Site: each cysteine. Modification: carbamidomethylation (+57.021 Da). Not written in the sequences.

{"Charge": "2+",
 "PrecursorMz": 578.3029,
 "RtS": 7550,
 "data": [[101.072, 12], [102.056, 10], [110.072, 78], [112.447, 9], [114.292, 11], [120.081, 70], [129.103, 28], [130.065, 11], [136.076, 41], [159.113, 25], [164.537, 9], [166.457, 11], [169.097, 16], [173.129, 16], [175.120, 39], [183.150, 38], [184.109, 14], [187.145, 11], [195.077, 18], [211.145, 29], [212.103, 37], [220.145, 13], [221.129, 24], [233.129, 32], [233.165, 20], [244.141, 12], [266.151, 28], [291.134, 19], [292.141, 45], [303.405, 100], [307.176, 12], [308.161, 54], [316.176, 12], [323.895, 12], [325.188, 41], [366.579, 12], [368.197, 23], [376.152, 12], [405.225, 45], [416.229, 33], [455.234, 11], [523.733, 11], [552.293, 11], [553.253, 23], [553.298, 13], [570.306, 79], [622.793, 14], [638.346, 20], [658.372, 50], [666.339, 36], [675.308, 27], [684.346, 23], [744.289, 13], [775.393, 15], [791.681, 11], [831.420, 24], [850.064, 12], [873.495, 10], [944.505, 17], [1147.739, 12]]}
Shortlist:
- NPLFNPGHIF (99%)
Mods: none
Formula: C56H78N14O13
Mass error: +3.4 ppm
Share of listed intensity explained: 40%
Cleavages seen: 5 of 9
Organism: Drosophila melanogaster
Specificity: one end was not made by the enzyme
Order not shown by the fragments: N1-P2, P6-G7, H8-F10
Fragment assignments: [(416.23, "y3"), (570.31, "y5"), (684.35, "y6"), (831.42, "y7"), (944.51, "y8"), (212.10, "b2"), (325.19, "b3"), (195.08, "b2-NH3"), (307.18, "b3-H2O"), (308.16, "b3-NH3"), (455.23, "b4-NH3"), (184.11, "a2"), (292.14, "PGH internal"), (405.23, "PGHI internal"), (110.07, "H immonium"), (120.08, "F immonium")]

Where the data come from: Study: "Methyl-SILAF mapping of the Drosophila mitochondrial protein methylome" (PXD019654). The sample comes from Drosophila melanogaster. Digestion: trypsin. For these spectra the fragmentation method was HCD.